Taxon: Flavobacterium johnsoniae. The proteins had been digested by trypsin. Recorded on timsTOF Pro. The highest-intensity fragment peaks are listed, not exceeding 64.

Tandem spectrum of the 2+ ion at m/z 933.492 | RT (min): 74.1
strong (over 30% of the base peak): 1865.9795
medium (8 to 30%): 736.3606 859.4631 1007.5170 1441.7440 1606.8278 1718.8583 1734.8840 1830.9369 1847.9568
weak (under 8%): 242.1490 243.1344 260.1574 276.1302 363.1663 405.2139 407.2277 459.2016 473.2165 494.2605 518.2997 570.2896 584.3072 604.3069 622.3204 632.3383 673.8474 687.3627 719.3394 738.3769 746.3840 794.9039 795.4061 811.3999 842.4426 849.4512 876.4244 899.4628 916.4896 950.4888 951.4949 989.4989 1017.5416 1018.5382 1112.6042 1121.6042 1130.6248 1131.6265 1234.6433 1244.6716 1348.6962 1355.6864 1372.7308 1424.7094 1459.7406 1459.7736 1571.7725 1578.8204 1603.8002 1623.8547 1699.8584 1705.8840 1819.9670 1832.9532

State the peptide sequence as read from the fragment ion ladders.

For the precursor at m/z 933.492 in charge state 2+, the neutral mass is 1864.969 Da.

y ladder (C-terminus first), start = water + proton (19.018):
y2 260.1574: +241.1396 = a gap (could be L/I + Q, in either order)
y3 407.2277: +147.0703 = F
y4 494.2605: +87.0328 = S
y5 622.3204: +128.0599 = Q
y6 736.3606: +114.0402 = N
y7 849.4512: +113.0906 = L/I
y8 950.4888: +101.0376 = T
y9 1007.5170: +57.0282 = G
y11 1234.6433: +227.1263 = a gap (could be A + R, or L/I + N, or Q + V, in either order)
y12 1348.6962: +114.0529 = N
Subtract the last y ion from the whole peptide (MH+): 517.28 = a stretch that the mass alone does not identify

With a proton (1.007) as the starting point, the b ladder from the N-terminus reads:
b(n) 405.2139: +404.2066 = a stretch that the mass alone does not identify
b(n) 518.2997: +113.0858 = L/I
b(n) 632.3383: +114.0386 = N
b(n) 746.3840: +114.0457 = N
b(n) 859.4631: +113.0791 = L/I
b(n) 916.4896: +57.0265 = G
b(n) 1017.5416: +101.0520 = T
b(n) 1130.6248: +113.0832 = L/I
b(n) 1244.6716: +114.0468 = N
b(n) 1372.7308: +128.0592 = Q
b(n) 1606.8278: +234.0970 = a gap (could be A + Y, or F + S, or H + P, in either order)
b(n) 1734.8840: +128.0562 = Q
Going from the last b ion to the whole peptide (MH+ minus water): 113.08 = L/I

Combined: {404.2066}LNNLGTLNQSFQL. These steps give only the mass of each gap. L is written for L/I.

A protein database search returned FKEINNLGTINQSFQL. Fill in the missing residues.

404.2066 = FKE (calculated 404.206)
Peptide mass: 1864.968 Da (calculated).

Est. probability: 0.99
Identified fragments: y(2)-H2O (242.15), y(2)-NH3 (243.13), y(2) (260.16), int(QSF) (363.17), b(3) (405.21), y(3) (407.23), y(4) (494.26), b(4) (518.30), y(5)-H2O (604.31), y(5) (622.32), b(5) (632.34), y(6)-NH3 (719.34), y(6) (736.36), b(6) (746.38), b(14)-H2O++ (794.90), b(14)-NH3++ (795.41), b(7)-NH3 (842.44), y(7) (849.45), b(7) (859.46), b(8)-NH3 (899.46), b(8) (916.49), y(8) (950.49), y(8) 13C (951.49), y(9)-H2O (989.50), y(9) (1007.52), b(9) (1017.54), b(9) 13C (1018.54), b(10)-H2O (1112.60), b(10) (1130.62), b(10) 13C (1131.63), y(11) (1234.64), b(11) (1244.67), y(12) (1348.70), b(12)-NH3 (1355.69), b(12) (1372.73), b(13)-H2O (1441.74), b(13) (1459.74), a(14) (1578.82), b(14) (1606.83), b(15) (1734.88), parent (1865.98)